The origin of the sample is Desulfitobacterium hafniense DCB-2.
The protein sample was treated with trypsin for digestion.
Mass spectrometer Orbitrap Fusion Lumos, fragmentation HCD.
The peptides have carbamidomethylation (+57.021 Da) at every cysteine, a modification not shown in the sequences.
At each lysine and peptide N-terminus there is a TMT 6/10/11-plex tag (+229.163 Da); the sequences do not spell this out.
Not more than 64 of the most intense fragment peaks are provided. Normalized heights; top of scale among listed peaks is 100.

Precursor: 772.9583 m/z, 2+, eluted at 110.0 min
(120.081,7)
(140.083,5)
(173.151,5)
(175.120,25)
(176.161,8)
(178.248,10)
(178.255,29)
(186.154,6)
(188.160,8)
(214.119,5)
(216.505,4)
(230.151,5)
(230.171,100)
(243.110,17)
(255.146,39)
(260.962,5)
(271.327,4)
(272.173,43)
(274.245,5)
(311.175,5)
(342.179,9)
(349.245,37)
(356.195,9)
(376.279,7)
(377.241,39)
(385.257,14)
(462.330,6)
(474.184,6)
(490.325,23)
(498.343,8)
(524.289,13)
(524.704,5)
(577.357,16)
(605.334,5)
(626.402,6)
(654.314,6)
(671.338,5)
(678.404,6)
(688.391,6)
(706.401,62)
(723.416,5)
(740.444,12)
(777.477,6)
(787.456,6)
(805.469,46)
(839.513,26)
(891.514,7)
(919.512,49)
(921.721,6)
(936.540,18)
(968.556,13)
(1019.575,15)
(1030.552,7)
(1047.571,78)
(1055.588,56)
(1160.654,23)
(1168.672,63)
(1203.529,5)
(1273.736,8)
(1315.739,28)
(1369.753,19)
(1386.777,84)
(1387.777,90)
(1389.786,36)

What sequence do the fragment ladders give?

The neutral mass is 1543.902 Da for the 2+ precursor at m/z 772.9583.

With water plus a proton (19.018) as the starting point, the y ladder from the C-terminus reads:
y1 175.120: +156.102 = R
y2 272.173: +97.053 = P
y3 385.257: +113.084 = L/I
y4 498.343: +113.086 = L/I
y5 626.402: +128.059 = Q
y6 740.444: +114.042 = N
y7 839.513: +99.069 = V
y8 968.556: +129.043 = E
y9 1055.588: +87.032 = S
y10 1168.672: +113.084 = L/I
How far from the last y ion to MH+? 376.24 = F with the terminal +229.16

Beginning at a proton (1.007), read the b ions from the N-terminus:
b1 377.241: +376.234 = F with the terminal +229.16
b2 490.325: +113.084 = L/I
b3 577.357: +87.032 = S
b4 706.401: +129.044 = E
b5 805.469: +99.068 = V
b6 919.512: +114.043 = N
b7 1047.571: +128.059 = Q
b8 1160.654: +113.083 = L/I
b9 1273.736: +113.082 = L/I
From the last b ion to the whole peptide (MH+, less water): 253.16 = a mass that would fit P + R

Calculated mass 1543.893 Da; matched peptide FLSEVNQIIPR. Note that the steps do not separate L from I.

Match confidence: 0.99
Assignments: 120.081 is imm. F; 175.120 is y1+; 214.119 is int. VN; 230.171 is whole tag; 243.110 is int. NQ; 255.146 is y2-NH3+; 272.173 is y2+; 342.179 is int. VNQ; 349.245 is a1+; 356.195 is int. NQI; 377.241 is b1+; 385.257 is y3+; 462.330 is a2+; 490.325 is b2+; 498.343 is y4+; 577.357 is b3+; 626.402 is y5+; 678.404 is a4+; 688.391 is b4-H2O+; 706.401 is b4+; 723.416 is y6-NH3+; 740.444 is y6+; 777.477 is a5+; 787.456 is b5-H2O+; 805.469 is b5+; 839.513 is y7+; 891.514 is a6+; 919.512 is b6+; 968.556 is y8+; 1019.575 is a7+; 1030.552 is b7-NH3+; 1047.571 is b7+; 1055.588 is y9+; 1160.654 is b8+; 1168.672 is y10+; 1273.736 is b9+